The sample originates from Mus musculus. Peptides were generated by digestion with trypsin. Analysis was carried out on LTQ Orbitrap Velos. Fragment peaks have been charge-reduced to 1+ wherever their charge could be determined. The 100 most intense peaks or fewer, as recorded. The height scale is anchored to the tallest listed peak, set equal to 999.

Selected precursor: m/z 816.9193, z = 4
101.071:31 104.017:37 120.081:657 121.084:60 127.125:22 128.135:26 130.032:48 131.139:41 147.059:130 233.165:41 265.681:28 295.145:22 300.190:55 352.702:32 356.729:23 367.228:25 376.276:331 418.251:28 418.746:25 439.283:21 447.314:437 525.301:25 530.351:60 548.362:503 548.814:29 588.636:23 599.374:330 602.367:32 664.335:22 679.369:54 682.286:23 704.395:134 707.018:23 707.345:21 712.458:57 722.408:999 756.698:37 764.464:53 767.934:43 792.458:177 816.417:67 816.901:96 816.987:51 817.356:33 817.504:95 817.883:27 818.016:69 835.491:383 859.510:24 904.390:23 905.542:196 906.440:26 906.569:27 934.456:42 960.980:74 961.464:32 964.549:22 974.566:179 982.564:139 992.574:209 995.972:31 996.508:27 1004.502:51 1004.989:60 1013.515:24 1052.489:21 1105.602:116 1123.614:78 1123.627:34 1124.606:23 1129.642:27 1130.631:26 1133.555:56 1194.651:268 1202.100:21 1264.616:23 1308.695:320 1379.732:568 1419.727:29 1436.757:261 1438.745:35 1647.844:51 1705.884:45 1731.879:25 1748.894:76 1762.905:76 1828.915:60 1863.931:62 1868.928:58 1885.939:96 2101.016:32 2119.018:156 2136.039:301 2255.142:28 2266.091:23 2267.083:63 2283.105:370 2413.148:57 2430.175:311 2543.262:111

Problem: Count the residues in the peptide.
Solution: It contains 27 residues.

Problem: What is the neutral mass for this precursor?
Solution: In daltons, 3263.648, from (m/z − 1.00728) × 4.

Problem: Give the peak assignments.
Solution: 101.071 = imm Q, 120.081 = imm F, 121.084 = imm F 13C, 127.125 = reporter ion, 128.135 = reporter ion, 131.139 = reporter ion, 265.681 = y3-H2O^2, 295.145 = internal-FF, 352.702 = y4-H2O^2, 367.228 = b1, 376.276 = y1, 418.251 = y5^2, 447.314 = y2, 525.301 = b3, 530.351 = y3-H2O, 548.362 = y3, 679.369 = b5, 704.395 = y4-H2O, 722.408 = y4, 764.464 = a6, 792.458 = b6, 835.491 = y5, 905.542 = b7, 906.440 = y14-NH3^2, 960.980 = b18^2, 964.549 = y6-H2O, 974.566 = b8-H2O, 982.564 = y6, 992.574 = b8, 995.972 = b19-NH3^2, 1004.502 = b19^2, 1105.602 = b9-H2O, 1123.614 = b9, 1194.651 = b10, 1308.695 = b11, 1379.732 = b12, 1419.727 = b13-NH3, 1436.757 = b13, 1647.844 = b15, 1748.894 = b16, 1828.915 = y14, 1863.931 = b17, 1885.939 = y15, 2119.018 = b20-NH3, 2136.039 = b20, 2266.091 = b21-NH3, 2283.105 = b21, 2413.148 = b22-NH3, 2430.175 = b22, 2543.262 = b23

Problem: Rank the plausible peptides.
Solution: [TMT6plex]-HTGPGILSMANAGPNTN[Deamidated]GSQFFIC[Propionamide]TAK[TMT6plex]
Confidence: very likely
Other contenders: n/a

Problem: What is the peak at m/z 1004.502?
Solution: The ion b19^2 accounts for m/z 1004.502: the first 19 residues (HTGPGILSMANAGPNTNGS), charge 2+.